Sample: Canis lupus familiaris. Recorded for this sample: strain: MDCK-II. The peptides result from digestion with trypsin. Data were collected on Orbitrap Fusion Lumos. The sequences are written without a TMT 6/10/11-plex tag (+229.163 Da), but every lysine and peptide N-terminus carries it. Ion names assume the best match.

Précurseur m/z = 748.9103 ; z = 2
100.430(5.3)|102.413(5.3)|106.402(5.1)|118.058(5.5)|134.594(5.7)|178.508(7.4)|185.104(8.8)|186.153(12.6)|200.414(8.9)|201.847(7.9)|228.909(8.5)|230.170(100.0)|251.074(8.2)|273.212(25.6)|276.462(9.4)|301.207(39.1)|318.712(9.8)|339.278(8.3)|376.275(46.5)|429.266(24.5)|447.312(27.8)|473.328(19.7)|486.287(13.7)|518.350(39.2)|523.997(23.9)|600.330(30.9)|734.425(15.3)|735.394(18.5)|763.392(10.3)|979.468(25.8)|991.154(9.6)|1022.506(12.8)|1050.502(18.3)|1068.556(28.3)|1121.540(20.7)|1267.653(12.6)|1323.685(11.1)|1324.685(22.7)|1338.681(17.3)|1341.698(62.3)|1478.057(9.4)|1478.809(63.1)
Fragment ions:
y1 +K 376.275
y2 +A 447.312
y3 +A 518.350
y5 +SE 734.425
y8 +GNY 1068.556
b1 +A 301.207
b2 +Q 429.266
b3 +G 486.287
b4 +N 600.330
b5 +Y 763.392
b7 +SE 979.468
b8 +A 1050.502
b9 +A 1121.540
a1 273.212
a5 735.394
a8 1022.506
cleaved tag 230.170
Assignment: AQGNYSEAAK (99%)
Elemental formula: C59[13C]8H107N15[15N]2O21; Monoisotopic mass: 1495.8037 Da; Precursor mass error: +1.6 ppm; Backbone bonds with an ion: 8 of 9; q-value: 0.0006; Protein match: Clathrin heavy chain (CLTC, A0A8C0MFZ6); Neutral mass: 1495.806 Da; Peptide ends: one end was not made by the enzyme